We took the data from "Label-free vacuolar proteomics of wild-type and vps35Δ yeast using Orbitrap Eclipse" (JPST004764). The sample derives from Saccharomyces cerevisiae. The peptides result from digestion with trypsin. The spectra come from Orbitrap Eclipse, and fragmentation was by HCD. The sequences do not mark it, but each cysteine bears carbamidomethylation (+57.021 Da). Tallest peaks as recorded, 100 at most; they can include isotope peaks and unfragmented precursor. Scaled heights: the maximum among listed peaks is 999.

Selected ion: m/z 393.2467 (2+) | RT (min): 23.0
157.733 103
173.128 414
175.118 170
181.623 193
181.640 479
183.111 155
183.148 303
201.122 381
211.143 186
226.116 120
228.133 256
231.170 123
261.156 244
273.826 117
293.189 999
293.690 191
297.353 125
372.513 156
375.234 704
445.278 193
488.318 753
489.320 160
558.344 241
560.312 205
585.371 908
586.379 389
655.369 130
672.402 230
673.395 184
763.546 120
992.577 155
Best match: LSPLISR (almost certain, 99%)
Formula: C35H64N10O10
Mass error: -2.3 ppm
Share of listed intensity explained: 67%
Backbone bonds with an ion: 5 of 6
Protein match: Vacuolar protein sorting-associated protein 8 (VPS8, P39702)
Measured neutral mass: 784.479 Da
Order not fixed by the main ion series: I5-S6
Matched peaks:
173.128,a2
175.118,y1
183.111,b2-18
183.148,internal-PL-28
201.122,b2
211.143,internal-PL
293.189,y5^2
293.690,y5^2+i
375.234,y3
488.318,y4
489.320,y4+i
585.371,y5
586.379,y5+i
655.369,y6-17
672.402,y6